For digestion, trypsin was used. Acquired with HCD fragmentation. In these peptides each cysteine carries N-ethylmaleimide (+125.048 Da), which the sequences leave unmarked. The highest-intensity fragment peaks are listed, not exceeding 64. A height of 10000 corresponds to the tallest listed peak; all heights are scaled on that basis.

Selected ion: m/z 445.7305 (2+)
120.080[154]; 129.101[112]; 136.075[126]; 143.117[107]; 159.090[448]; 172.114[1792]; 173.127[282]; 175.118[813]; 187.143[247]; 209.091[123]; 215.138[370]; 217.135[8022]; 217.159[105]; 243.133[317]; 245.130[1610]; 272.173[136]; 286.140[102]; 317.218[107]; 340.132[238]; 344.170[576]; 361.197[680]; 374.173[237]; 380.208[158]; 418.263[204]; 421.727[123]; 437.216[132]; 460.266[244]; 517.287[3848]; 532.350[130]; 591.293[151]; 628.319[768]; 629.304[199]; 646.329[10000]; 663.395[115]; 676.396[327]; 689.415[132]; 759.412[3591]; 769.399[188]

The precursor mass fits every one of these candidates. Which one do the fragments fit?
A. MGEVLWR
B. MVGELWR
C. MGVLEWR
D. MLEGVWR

D
Matched ions (b and y): 4 for A, 4 for B, 4 for C and 9 for D.

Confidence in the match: 0.99
Peaks accounted for: W immonium (159.090), y1 (175.118), int(LE-CO) (215.138), a2 (217.135), int(LE) (243.133), b2 (245.130), int(EGV) (286.140), y2-NH3 (344.170), y2 (361.197), b3 (374.173), y6^2 (380.208), precursor-NH3^2 (437.216), y3 (460.266), y4 (517.287), y5-H2O (628.319), y5-NH3 (629.304), y5 (646.329), y6 (759.412)